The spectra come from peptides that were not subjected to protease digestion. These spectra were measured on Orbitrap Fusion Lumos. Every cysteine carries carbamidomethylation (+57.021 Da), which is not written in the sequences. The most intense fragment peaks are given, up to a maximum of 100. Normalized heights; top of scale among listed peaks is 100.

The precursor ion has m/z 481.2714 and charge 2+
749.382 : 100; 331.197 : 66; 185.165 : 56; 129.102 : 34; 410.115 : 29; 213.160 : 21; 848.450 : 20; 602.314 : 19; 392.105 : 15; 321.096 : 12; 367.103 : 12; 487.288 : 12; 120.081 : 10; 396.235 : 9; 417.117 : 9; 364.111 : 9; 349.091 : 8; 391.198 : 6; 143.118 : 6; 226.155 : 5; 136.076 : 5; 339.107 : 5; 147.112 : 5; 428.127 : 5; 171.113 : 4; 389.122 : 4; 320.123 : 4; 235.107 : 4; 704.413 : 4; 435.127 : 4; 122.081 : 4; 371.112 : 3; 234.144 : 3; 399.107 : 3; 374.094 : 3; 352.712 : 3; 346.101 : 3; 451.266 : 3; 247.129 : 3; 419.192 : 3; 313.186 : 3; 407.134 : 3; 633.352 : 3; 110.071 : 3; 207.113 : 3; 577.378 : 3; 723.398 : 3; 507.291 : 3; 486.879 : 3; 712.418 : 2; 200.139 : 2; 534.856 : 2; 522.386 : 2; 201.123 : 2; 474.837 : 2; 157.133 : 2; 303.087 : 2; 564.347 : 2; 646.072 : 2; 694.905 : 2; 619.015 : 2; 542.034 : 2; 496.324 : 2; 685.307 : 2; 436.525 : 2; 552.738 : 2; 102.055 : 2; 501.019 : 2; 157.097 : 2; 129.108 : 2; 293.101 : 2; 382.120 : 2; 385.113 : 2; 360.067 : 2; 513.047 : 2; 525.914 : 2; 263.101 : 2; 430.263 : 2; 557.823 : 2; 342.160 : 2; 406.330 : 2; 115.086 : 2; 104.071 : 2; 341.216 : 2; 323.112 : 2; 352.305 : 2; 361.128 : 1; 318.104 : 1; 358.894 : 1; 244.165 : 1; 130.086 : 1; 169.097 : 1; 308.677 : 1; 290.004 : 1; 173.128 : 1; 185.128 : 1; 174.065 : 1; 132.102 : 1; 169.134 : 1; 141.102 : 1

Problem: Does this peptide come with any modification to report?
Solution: No reportable modification.

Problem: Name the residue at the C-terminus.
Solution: Lysine, written K.

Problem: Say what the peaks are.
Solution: imm(F) at 120.081; y1-H2O at 129.102; y1-NH3 at 130.086; y1 at 147.112; internal-GV at 157.097; a2 at 185.165; b2 at 213.160; y2 at 234.144; internal-FD-CO at 235.107; internal-FD at 263.101; y3-H2O at 313.186; internal-FDG at 320.123; y3 at 331.197; internal-VFDG at 419.192; y4 at 430.263; y5 at 487.288; y6 at 602.314; y7 at 749.382; y8 at 848.450

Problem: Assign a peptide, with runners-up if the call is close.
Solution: IVFDGVPSK
P(correct): 0.99
Could also be: n/a